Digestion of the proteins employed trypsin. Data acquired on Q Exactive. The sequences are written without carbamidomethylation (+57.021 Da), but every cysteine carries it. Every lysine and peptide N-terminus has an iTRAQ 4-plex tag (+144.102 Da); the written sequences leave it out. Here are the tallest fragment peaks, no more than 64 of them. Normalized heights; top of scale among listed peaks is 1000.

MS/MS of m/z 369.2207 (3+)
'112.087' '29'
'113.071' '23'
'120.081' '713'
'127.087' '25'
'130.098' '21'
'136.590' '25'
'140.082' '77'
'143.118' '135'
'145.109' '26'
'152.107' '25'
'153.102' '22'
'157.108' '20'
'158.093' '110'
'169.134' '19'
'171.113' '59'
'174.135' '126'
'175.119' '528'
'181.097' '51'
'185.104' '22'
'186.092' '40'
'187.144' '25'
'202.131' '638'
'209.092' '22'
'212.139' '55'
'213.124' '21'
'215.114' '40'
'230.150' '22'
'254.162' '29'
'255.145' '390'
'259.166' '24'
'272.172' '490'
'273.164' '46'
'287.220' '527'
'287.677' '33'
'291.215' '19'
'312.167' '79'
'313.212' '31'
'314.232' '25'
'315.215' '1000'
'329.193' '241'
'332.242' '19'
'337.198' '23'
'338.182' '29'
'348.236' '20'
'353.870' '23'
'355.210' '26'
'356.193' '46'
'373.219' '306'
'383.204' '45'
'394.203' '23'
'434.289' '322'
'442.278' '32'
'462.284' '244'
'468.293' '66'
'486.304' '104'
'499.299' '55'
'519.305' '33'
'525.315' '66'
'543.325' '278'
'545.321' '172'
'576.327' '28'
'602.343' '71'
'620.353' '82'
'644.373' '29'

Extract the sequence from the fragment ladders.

Precursor: m/z 369.2207; charge: 3+; neutral mass: 1104.640 Da.

y series (read from the C-terminus; start 19.018, water plus a proton):
y1 175.119: +156.101 = R
y2 272.172: +97.053 = P
y3 373.219: +101.047 = T
y4 486.304: +113.085 = L/I
y5 543.325: +57.021 = G
y6 644.373: +101.048 = T
Beyond the last y ion, up to the whole peptide (MH+): 461.27 = a gap of unknown composition

b ladder (N-terminus first), start = proton (1.007):
b1 202.131: +201.124 = G with the terminal +144.10
b2 315.215: +113.084 = L/I
b3 462.284: +147.069 = F
b5 620.353: +158.069 = a mass that would fit A + S, or G + T

For the matched peptide, GLFTGLTPR, the calculated mass is 1104.641 Da. Note that the steps do not separate L from I.

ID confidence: 99%
Annotated peaks:
  112.087 imm. R-17
  120.081 imm. F
  136.590 y2(2+)
  143.118 int. GL-28
  145.109 intact tag
  157.108 y1-18
  158.093 y1-17
  171.113 int. GL
  174.135 a1
  175.119 y1
  202.131 b1
  254.162 y2-18
  255.145 y2-17
  272.172 y2
  287.220 a2
  315.215 b2
  355.210 y3-18
  356.193 y3-17
  373.219 y3
  434.289 a3
  462.284 b3
  468.293 y4-18
  486.304 y4
  525.315 y5-18
  543.325 y5
  545.321 b4-18
  602.343 b5-18
  620.353 b5
  644.373 y6